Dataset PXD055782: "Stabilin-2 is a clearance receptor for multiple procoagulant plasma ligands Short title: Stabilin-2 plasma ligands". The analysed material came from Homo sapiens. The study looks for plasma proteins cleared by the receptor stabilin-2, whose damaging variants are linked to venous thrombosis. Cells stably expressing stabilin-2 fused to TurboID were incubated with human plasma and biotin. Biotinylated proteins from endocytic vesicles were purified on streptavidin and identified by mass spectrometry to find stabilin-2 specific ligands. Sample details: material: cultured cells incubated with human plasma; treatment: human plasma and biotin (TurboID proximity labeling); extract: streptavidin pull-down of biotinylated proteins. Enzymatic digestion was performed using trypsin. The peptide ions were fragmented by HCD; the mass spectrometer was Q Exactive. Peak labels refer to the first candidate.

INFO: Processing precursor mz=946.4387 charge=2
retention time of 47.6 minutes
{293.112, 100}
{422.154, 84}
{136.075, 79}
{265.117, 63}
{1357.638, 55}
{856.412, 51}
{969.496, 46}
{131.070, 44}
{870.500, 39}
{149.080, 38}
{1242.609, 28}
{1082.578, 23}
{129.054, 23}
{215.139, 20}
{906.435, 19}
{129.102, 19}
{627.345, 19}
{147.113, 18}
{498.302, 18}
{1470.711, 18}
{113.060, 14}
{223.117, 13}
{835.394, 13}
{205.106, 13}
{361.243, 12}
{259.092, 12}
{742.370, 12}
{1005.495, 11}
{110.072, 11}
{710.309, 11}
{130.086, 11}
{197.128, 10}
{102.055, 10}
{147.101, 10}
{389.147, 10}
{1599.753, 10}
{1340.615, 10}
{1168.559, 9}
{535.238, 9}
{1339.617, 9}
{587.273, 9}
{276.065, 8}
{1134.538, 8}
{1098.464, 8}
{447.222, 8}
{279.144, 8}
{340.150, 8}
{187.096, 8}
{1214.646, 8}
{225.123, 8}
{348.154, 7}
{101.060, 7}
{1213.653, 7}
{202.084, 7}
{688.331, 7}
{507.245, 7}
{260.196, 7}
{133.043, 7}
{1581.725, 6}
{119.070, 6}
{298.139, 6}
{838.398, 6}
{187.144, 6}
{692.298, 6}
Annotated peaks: {"immonium E": 102.055, "immonium H": 110.072, "y1-H2O": 129.102, "y1-NH3": 130.086, "immonium C(cam)": 133.043, "immonium Y": 136.075, "y1": 147.113, "int(TI-CO)": 187.144, "int(TI-H2O)": 197.128, "int(TI)": 215.139, "int(EE)": 259.092, "y2": 260.196, "a2": 265.117, "int(DC[Carbamidomethyl])": 276.065, "b2": 293.112, "y3": 361.243, "int(IDC[Carbamidomethyl])": 389.147, "b3": 422.154, "y4": 498.302, "a4": 507.245, "b4": 535.238, "y5": 627.345, "y6": 742.370, "y7-H2O": 838.398, "y7": 856.412, "y8": 969.496, "y9": 1082.578, "y10": 1242.609, "y11-H2O": 1339.617, "y11-NH3": 1340.615, "y11": 1357.638, "y12": 1470.711, "y13": 1599.753}
Suggested sequence: YEEIDC[Carbamidomethyl]LINDEHTIK 99%
Modified residues: carbamidomethylation on C6
Mass error: -2.2 ppm
Share of listed intensity explained: 67%
Cleavages seen: 13 of 14
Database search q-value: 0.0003